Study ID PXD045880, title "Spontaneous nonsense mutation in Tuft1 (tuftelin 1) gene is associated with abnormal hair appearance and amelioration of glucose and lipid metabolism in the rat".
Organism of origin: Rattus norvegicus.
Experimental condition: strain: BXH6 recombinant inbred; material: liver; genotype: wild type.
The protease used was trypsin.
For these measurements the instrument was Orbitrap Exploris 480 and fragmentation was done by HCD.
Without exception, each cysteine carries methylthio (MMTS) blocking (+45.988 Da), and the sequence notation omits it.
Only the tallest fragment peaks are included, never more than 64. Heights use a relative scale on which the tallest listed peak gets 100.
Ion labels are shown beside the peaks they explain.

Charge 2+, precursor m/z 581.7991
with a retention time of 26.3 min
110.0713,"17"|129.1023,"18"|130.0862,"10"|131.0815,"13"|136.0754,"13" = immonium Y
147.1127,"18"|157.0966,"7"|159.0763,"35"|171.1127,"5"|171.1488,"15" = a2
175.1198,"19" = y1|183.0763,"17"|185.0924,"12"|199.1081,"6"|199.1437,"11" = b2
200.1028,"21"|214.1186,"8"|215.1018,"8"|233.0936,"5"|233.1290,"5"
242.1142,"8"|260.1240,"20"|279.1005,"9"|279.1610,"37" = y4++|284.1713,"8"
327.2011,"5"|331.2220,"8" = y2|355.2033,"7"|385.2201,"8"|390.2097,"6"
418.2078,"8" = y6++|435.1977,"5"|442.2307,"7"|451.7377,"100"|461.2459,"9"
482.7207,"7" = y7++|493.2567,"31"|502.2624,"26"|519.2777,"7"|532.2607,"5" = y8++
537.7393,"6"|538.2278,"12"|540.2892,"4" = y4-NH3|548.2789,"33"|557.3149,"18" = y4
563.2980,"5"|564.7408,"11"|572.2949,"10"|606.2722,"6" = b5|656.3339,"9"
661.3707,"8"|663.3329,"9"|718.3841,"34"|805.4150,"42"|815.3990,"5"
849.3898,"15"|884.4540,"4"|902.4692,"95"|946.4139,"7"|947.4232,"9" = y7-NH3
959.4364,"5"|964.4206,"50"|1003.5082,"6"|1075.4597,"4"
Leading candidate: VVEYDPERR (confidence 0.95)
Modified residues: none | Formula: C50H79N15O17 | Theoretical neutral mass: 1161.5778 Da | Precursor mass error: +5.0 ppm | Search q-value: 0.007 | Measured neutral mass: 1161.584 Da
Probably mixed in: SATPSGLSASQR, charge 2, m/z 581.30; its peaks: b2 159.0763 | b3 260.1240 | y3 390.2097 | y4 461.2459 | y5 548.2789 | y7 718.3841 | y8 805.4150 | y9 902.4692